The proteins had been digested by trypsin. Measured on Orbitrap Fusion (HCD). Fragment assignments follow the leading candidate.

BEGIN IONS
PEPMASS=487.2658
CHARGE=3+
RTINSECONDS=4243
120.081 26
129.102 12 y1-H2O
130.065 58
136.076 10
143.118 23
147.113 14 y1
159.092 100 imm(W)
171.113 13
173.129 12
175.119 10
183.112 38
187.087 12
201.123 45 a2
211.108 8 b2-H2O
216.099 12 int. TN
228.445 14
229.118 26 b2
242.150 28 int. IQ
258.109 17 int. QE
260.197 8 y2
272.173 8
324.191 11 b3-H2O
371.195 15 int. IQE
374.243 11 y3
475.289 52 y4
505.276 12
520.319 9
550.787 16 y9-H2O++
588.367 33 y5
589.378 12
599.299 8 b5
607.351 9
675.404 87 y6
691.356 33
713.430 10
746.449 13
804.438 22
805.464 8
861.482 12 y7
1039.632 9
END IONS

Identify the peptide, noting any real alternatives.
1. EVIQEWSLTNIK [0.99]

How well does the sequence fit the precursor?
The calculated value is m/z 487.2646, and the resulting error is +2.5 ppm.

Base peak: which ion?
The ion imm(W) accounts for m/z 159.092: the immonium ion of tryptophan.

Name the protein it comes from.
Talin 1 (Tln1, G3V852), residues 346 to 357.